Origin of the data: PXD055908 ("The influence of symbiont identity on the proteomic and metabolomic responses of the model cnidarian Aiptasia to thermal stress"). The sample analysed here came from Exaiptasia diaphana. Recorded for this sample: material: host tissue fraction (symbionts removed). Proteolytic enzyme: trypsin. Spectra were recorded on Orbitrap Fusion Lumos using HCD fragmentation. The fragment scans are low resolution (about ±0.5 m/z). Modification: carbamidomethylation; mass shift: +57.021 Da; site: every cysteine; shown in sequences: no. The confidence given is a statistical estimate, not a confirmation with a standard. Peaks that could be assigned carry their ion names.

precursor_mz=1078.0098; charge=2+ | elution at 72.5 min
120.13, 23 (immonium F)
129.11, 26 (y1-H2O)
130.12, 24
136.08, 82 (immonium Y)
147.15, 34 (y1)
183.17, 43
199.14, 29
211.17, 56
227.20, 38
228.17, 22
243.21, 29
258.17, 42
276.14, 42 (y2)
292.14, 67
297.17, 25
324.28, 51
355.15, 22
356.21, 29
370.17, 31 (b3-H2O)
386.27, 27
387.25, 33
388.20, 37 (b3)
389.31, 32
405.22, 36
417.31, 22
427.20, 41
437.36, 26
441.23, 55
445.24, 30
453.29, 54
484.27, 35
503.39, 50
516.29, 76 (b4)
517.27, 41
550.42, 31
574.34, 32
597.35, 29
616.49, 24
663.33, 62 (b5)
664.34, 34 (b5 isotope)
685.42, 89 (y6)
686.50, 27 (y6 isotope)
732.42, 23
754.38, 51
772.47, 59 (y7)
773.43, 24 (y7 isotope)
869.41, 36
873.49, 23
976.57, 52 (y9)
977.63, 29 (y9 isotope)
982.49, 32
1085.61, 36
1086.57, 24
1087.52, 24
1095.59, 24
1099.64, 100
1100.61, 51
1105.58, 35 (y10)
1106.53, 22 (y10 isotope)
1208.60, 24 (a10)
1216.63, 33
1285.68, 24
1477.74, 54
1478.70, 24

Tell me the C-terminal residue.
Residue: lysine (K).

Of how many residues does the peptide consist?
Residues: 18.

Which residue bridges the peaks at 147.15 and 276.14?
The spacing comes out at 128.99. That corresponds to glutamate (E), residue mass 129.04.

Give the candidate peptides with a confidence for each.
(pyro)-QLYQFCVQEGFSPAQIEK, near certain